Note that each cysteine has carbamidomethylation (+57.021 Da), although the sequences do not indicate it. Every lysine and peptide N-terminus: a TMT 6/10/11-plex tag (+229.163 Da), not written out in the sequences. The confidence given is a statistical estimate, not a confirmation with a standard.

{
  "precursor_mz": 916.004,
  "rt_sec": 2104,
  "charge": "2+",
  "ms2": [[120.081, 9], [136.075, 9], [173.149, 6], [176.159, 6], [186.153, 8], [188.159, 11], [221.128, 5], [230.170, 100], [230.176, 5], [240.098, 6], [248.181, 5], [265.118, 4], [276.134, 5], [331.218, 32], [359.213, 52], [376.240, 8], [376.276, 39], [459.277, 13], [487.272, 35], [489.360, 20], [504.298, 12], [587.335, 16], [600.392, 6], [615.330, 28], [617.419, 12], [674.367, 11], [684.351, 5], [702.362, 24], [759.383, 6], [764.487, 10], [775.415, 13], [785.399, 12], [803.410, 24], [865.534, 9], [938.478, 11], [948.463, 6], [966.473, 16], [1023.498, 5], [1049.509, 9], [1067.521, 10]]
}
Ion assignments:
376.276 y1 +K
489.360 y2 +L
617.419 y3 +Q
764.487 y4 +F
865.534 y5 +T
359.213 b1 +E
487.272 b2 +Q
615.330 b3 +Q
702.362 b4 +S
803.410 b5 +T
966.473 b6 +Y
1067.521 b7 +T
600.392 y3-NH3
684.351 b4-H2O
785.399 b5-H2O
948.463 b6-H2O
1049.509 b7-H2O
331.218 a1
459.277 a2
587.335 a3
674.367 a4
775.415 a5
938.478 a6
265.118 int(TY)
276.134 int(FQ)
120.081 F immonium
136.075 Y immonium
230.170 cleaved tag
Peptide: EQQSTYTFQLK
Match probability: 99%
Alternatives: -
PTMs: only the fixed ones
Calculated monoisotopic mass: 1829.9929 Da
Share of listed intensity explained: 86%
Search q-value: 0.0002
Neutral mass: 1829.993 Da
Order not fixed by the main ion series: none

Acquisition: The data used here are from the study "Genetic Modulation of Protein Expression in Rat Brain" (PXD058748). The sample under study is from Rattus norvegicus. Conditions of this sample: material: whole brain. For digestion, trypsin was used. Measured on Orbitrap Fusion (HCD).